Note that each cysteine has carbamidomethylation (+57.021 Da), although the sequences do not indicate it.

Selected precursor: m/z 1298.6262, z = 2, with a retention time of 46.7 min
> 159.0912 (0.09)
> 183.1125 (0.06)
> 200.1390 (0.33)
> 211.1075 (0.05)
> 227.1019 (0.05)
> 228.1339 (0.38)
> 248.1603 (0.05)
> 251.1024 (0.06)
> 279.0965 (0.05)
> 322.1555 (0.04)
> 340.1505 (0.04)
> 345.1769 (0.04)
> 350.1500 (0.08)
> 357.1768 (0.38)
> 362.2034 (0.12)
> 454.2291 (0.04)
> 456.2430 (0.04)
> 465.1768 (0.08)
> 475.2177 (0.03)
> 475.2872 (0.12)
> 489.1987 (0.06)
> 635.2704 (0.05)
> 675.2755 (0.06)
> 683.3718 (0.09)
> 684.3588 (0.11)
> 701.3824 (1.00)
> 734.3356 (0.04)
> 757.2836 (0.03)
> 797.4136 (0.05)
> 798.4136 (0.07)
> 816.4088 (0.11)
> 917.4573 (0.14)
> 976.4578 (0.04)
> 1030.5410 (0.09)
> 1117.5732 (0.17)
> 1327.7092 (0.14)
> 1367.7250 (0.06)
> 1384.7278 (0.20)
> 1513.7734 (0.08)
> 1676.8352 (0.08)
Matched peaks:
248.16: y2
362.20: y3
475.29: y4
701.38: y6
816.41: y7
917.46: y8
1030.54: y9
1117.57: y10
1327.71: y12
1384.73: y13
1513.77: y14
1676.84: y15
228.13: b2
357.18: b3
456.24: b4
734.34: b6
345.18: y3-NH3
683.37: y6-H2O
684.36: y6-NH3
211.11: b2-NH3
340.15: b3-NH3
200.14: a2
227.10: int. PE
251.10: int. DY-CO
279.10: int. DY
322.16: int. YW-CO
350.15: int. YW
454.23: int. PELN
465.18: int. DYW
159.09: immonium W
Putative peptide: NIEVDYWYEGPISLTDPELNTK
Probability: 99%
PTMs: none
Molecular formula: C118H174N26O40
Share of listed intensity explained: 89%
Bond coverage: 16 of 21
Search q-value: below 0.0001
Organism: Flavobacterium johnsoniae
Precursor neutral mass: 2595.238 Da
Stretches of unproven order: N1-I2, D5-Y6, P11-I12, P17-E18, T21-K22

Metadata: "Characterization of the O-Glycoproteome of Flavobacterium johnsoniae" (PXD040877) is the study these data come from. This sample is of Flavobacterium johnsoniae UW101 origin. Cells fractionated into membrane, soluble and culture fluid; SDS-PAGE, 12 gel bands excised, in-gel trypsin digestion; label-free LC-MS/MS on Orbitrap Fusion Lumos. Sample conditions: strain: UW101; extract: SDS-PAGE gel bands, trypsin digest. Digestion was done with trypsin. For these measurements the instrument was Orbitrap Fusion Lumos.